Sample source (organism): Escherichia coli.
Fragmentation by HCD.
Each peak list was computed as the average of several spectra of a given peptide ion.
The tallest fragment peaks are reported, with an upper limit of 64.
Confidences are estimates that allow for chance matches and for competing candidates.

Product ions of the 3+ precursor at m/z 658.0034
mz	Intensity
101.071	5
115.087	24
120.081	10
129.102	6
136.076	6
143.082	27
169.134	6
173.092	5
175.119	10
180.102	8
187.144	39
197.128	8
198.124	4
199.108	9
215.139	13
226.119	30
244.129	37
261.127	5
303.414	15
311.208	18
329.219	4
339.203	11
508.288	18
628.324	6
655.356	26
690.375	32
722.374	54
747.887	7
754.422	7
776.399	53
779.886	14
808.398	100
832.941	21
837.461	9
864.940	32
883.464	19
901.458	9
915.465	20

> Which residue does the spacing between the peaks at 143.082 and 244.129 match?
Here the gap is 101.047, a match for threonine (T) with its residue mass of 101.048.

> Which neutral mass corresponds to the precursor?
Result 1970.988 Da; calc: (m/z − 1.00728) × 3.

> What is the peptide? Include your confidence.
AATLGDARTVDM(+15.99)VFGLYR - 0.99

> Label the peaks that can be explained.
y1 (175.119); y4 (508.288); y5 (655.356); y6 (754.422); y7 (901.458); y12^2 (722.374); y13^2 (779.886); y14^2 (808.398); y15^2 (864.940); y16^2 (915.465); b2 (143.082); b3 (244.129); y7-CH4SO (837.461); y12-CH4SO^2 (690.375); y13-CH4SO^2 (747.887); y14-CH4SO^2 (776.399); y15-CH4SO^2 (832.941); y16-CH4SO^2 (883.464); b3-H2O (226.119); b4-H2O (339.203); a2 (115.087); AT internal (173.092); TL-CO internal (187.144); TL-H2O internal (197.128); TL internal (215.139); immonium F (120.081); immonium Y (136.076)